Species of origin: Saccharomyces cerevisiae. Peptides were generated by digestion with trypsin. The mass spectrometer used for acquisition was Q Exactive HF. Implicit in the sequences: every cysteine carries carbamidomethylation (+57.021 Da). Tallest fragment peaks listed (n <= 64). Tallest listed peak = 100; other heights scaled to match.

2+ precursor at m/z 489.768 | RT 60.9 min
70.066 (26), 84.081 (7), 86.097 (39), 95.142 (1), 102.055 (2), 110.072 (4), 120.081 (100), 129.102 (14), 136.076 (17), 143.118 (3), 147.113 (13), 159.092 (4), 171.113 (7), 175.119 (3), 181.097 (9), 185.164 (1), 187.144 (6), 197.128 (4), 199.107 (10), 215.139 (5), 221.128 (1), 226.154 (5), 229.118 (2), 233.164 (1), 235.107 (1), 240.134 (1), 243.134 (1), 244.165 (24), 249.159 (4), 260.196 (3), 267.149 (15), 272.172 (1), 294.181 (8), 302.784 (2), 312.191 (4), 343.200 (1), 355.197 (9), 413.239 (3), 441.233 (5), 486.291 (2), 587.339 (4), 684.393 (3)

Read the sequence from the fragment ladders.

The precursor, m/z 489.768 with charge state 2+, has neutral mass 977.521 Da.

Take water plus a proton (19.018) as the start and read the y series from the C-terminus:
y1 147.113: +128.095 = K
y2 244.165: +97.052 = P
y4 486.291: +242.126 = a gap (could be E + L/I, or K + N, in either order)
y5 587.339: +101.048 = T
y6 684.393: +97.054 = P
What remains between the final y ion and the whole peptide (MH+)? 294.14 = possibly F + F

Sequence with mass gaps: {294.14}PT{242.126}PK.

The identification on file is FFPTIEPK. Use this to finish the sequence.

The gap of 294.14 is FF, calculated 294.137.
The gap of 242.126 is IE, calculated 242.127.
The whole peptide comes to 977.522 Da, against 977.521 measured.

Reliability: 99%
Peak annotations:
mz,ion
70.066,imm(P)
84.081,imm(K-17)
86.097,imm(L/I)
102.055,imm(E)
120.081,imm(F)
129.102,y1-18
147.113,y1
171.113,int PT-28
181.097,int PT-18
187.144,int TI-28
197.128,int TI-18
199.107,int PT
215.139,int TI
226.154,y2-18
243.134,int IE
244.165,y2
267.149,a2
294.181,int PTI-18
312.191,int PTI
355.197,y3-18
441.233,int PTIE
486.291,y4
587.339,y5
684.393,y6